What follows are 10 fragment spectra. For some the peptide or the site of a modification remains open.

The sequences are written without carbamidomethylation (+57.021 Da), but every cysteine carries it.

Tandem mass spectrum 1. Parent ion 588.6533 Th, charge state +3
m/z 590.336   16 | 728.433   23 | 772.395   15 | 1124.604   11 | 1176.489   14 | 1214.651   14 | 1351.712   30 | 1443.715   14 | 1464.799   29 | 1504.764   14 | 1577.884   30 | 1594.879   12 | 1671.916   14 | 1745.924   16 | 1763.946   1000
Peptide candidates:
1. GELIHVFNK(hib)HDGALK (less likely)
Fragment matches:
- b9, 1124.604
- y10, 1214.651
- y11, 1351.712
- y12, 1464.799
- b13, 1504.764
- y13, 1577.884
- precursor, 1763.946

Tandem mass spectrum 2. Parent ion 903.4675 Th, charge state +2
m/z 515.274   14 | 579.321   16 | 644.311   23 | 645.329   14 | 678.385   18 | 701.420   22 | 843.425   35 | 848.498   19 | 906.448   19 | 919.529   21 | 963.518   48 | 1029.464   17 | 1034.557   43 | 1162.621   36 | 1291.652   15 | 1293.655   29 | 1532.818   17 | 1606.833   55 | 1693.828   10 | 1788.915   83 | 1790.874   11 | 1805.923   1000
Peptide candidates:
1. LCLQEQDAAVVK(hib)SMK (highly likely)
Chemical formula: C76H132N20O26S2 | Backbone bonds with an ion: 9 of 14 | Organism: Mus musculus
Fragment matches:
- b4, 515.274
- y4, 579.321
- b5, 644.311
- y5, 678.385
- y7, 848.498
- y8, 919.529
- b9, 1029.464
- y9, 1034.557
- y10, 1162.621
- y11, 1291.652
- y13, 1532.818
- precursor, 1805.923

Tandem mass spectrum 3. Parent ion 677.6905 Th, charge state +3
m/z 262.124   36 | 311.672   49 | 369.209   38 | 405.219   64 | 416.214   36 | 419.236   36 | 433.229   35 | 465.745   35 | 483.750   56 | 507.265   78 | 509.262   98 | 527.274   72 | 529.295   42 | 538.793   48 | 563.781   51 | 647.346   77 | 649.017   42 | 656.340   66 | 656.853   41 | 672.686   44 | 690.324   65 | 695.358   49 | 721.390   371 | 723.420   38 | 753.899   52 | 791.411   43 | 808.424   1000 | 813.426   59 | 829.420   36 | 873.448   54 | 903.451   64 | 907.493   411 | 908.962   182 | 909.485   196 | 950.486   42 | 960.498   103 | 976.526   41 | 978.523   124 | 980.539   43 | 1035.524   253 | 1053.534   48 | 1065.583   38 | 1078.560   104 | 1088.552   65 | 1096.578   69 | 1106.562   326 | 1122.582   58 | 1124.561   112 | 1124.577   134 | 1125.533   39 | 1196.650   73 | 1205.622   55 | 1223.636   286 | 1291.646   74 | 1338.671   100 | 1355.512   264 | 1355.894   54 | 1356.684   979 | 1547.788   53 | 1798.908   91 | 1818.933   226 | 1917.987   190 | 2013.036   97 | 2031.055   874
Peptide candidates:
1. ITAAQHSVTGSAVSK(hib)TVCK (highly likely)
Chemical formula: C85H147N25O30S | Backbone bonds with an ion: 13 of 18 | Organism: Mus musculus
Fragment matches:
- b6^2, 311.672
- b10^2, 483.750
- y4, 507.265
- b11^2, 527.274
- y5, 721.390
- b15-H2O^2, 753.899
- b8-NH3, 791.411
- b8, 808.424
- b16^2, 813.426
- y15-NH3^2, 829.420
- y16^2, 873.448
- y7, 907.493
- y17^2, 908.962
- b9, 909.485
- y18-H2O^2, 950.486
- y8, 978.523
- b11-H2O, 1035.524
- b11, 1053.534
- a12, 1096.578
- b12-H2O, 1106.562
- y10, 1122.582
- b12, 1124.577
- b13-H2O, 1205.622
- b13, 1223.636
- y17-H2O, 1798.908
- y18, 1917.987
- precursor, 2031.055

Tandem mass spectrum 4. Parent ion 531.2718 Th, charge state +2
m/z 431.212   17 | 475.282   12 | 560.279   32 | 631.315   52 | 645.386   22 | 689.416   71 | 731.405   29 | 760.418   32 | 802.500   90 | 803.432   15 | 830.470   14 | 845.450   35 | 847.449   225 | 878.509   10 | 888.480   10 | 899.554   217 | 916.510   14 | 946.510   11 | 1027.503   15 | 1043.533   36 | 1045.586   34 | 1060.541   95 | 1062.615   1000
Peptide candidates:
1. DVMK(hib)GSNPK (less likely)
2. DVMKGSNPK(hib) (less likely)
Fragment matches (best match):
- b4, 560.279
- y7, 847.449
- y8, 946.510

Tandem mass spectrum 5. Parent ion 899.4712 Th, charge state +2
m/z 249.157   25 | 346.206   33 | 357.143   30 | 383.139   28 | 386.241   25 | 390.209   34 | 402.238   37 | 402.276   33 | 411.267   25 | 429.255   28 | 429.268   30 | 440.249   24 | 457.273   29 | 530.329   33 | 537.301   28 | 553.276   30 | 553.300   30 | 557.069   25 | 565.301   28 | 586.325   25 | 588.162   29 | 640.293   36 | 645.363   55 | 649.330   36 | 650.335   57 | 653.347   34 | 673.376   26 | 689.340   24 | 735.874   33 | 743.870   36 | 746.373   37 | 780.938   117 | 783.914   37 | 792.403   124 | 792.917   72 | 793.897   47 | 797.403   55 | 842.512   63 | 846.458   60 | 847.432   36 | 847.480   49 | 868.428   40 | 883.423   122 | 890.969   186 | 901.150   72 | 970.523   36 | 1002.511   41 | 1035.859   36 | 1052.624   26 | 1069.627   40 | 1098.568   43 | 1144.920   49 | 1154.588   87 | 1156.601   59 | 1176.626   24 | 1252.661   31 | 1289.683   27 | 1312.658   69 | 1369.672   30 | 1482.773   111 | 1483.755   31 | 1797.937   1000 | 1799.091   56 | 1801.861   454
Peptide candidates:
1. TLTIGSAGK(hib)SFSATGWK (highly likely)
Chemical formula: C81H128N20O26 | Backbone bonds with an ion: 8 of 16 | Organism: Mus musculus
Fragment matches:
- y3, 390.209
- b4-H2O, 411.267
- b4, 429.268
- y6, 649.330
- y15^2, 792.403
- y8, 883.423
- precursor-NH3^2, 890.969
- y10, 1154.588
- b13-H2O, 1289.683
- y12, 1312.658
- y13, 1369.672
- y14, 1482.773
- precursor, 1797.937

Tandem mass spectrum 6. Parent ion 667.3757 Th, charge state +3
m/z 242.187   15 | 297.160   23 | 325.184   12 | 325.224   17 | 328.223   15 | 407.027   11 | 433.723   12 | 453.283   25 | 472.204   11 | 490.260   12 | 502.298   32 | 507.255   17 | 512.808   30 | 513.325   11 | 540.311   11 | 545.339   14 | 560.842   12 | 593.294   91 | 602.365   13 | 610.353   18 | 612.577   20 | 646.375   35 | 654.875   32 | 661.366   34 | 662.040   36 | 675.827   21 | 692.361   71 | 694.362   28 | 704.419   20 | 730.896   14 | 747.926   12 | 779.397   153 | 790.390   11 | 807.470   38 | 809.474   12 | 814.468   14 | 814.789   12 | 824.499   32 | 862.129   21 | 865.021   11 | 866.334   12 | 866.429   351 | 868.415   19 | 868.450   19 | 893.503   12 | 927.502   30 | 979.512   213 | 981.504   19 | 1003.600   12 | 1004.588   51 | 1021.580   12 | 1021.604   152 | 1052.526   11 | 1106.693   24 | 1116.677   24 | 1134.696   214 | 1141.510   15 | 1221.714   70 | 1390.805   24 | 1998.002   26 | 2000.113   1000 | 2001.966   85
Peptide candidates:
1. KPVQSGPLK(hib)ISSVSEVMK (highly likely)
Chemical formula: C88H154N22O28S | Backbone bonds with an ion: 11 of 17 | Organism: Mus musculus
Fragment matches:
- int(PVQ), 325.184
- b3, 325.224
- int(LK(hib)), 328.223
- y8^2, 433.723
- b4, 453.283
- y9^2, 490.260
- b9-H2O^2, 502.298
- b5, 540.311
- y5, 593.294
- b11-H2O^2, 602.365
- b12-NH3^2, 646.375
- b12^2, 654.875
- precursor-H2O^3, 661.366
- y6, 692.361
- b13^2, 704.419
- y13^2, 730.896
- b14^2, 747.926
- y7, 779.397
- b8, 807.470
- y8, 866.429
- b17^2, 927.502
- y9, 979.512
- b9-H2O, 1003.600
- b9-NH3, 1004.588
- b9, 1021.604
- a10, 1106.693
- b10-H2O, 1116.677
- b10, 1134.696
- b11, 1221.714
- b13-NH3, 1390.805
- precursor, 2000.113

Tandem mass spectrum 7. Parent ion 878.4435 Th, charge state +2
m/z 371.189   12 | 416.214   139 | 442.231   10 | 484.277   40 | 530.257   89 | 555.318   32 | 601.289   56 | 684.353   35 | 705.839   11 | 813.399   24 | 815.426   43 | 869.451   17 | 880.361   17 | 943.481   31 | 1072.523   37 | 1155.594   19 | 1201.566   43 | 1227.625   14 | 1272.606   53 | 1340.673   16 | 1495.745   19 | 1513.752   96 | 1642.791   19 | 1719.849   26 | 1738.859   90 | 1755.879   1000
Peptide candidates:
1. LEQIAEEQK(hib)ANPDGK (highly likely)
Chemical formula: C74H122N20O29 | Backbone bonds with an ion: 11 of 14 | Organism: Mus musculus
Fragment matches:
- b3, 371.189
- y4, 416.214
- int(EQIA), 442.231
- b4, 484.277
- y5, 530.257
- b5, 555.318
- y6, 601.289
- b6, 684.353
- b7, 813.399
- y7, 815.426
- precursor-H2O^2, 869.451
- y8, 943.481
- y9, 1072.523
- b9, 1155.594
- y10, 1201.566
- y11, 1272.606
- b11, 1340.673
- y13-H2O, 1495.745
- y13, 1513.752
- y14, 1642.791
- precursor, 1755.879

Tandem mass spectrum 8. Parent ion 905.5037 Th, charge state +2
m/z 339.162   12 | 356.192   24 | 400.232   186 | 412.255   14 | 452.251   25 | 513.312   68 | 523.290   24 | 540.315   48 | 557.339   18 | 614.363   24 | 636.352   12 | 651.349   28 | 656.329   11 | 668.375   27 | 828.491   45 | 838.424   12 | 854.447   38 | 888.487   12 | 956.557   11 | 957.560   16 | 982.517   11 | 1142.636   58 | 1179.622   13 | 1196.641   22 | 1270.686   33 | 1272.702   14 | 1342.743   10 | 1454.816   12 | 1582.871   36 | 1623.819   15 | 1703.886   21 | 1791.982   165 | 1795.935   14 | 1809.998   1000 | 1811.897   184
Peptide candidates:
1. QVQLAQWQK(hib)TLPQR (highly likely)
Chemical formula: C81H132N24O23 | Backbone bonds with an ion: 9 of 13 | Organism: Mus musculus
Fragment matches:
- b3-NH3, 339.162
- b3, 356.192
- y3, 400.232
- int(VQLA), 412.255
- b4-NH3, 452.251
- y4, 513.312
- b5-NH3, 523.290
- b5, 540.315
- y5, 614.363
- b6-NH3, 651.349
- b6, 668.375
- y6, 828.491
- b7, 854.447
- y7, 956.557
- b8, 982.517
- y8, 1142.636
- b9-NH3, 1179.622
- b9, 1196.641
- y9, 1270.686
- y11, 1454.816
- y12, 1582.871
- precursor, 1809.998

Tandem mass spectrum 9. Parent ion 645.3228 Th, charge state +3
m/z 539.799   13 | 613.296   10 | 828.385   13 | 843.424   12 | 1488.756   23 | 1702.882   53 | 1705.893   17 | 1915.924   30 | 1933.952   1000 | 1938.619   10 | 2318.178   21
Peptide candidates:
1. CAK(hib)CLHPLASETFVSK (about even)
Fragment matches:
- y10^2, 539.799
- y14-NH3^2, 843.424
- y13, 1488.756
- y14, 1702.882
- precursor, 1933.952

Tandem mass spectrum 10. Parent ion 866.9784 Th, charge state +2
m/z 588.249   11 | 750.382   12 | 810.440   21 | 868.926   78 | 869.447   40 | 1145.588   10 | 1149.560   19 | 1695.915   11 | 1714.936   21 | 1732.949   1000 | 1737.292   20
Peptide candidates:
1. IPTGQEYAAK(hib)IINTK (less likely)
Fragment matches:
- y14^2, 810.440
- b10, 1145.588
- precursor, 1732.949

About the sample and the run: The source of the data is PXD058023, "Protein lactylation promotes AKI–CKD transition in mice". organism=Mus musculus. Cleavage enzyme: trypsin. The data come from timsTOF Pro. Fragment m/z values are singly charged equivalents where a charge could be assigned, and as recorded otherwise.